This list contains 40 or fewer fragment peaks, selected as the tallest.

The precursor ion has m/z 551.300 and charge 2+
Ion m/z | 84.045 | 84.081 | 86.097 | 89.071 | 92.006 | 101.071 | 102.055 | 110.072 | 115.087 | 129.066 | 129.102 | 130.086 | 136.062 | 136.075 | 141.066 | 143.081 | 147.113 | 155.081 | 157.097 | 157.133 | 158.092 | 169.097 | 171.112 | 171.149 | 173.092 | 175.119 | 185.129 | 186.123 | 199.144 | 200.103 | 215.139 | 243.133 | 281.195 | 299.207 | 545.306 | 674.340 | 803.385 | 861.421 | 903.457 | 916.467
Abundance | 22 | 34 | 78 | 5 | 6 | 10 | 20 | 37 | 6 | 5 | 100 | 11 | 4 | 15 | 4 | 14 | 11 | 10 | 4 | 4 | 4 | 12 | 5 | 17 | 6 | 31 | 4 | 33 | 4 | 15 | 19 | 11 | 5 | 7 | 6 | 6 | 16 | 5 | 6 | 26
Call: GKLEEEAAVR (prob. 99%)
Intensity explained: 47%
Backbone bonds with an ion: 5 of 9
From protein: non-specific serine/threonine protein kinase (PANT1444_LOCUS16424, A0A7S0HTQ2)
Species: Phaeocystis antarctica
Order taken from the database: G1-K2, E6-V9
Ions assigned: 86.097 = immonium L/I, 84.081 = immonium K-NH3, 186.123 = b2, 175.119 = y1, 916.467 = y8, 84.045 = immonium E-H2O, 102.055 = immonium E, 803.385 = y7, 169.097 = b2-NH3, 299.207 = b3, 674.340 = y6, 545.306 = y5, 281.195 = b3-H2O, 158.092 = y1-NH3

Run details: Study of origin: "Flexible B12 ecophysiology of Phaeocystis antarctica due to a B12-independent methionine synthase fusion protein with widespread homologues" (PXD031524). The sample comes from Phaeocystis antarctica. Digestion enzyme: trypsin. Acquisition instrument: Q Exactive.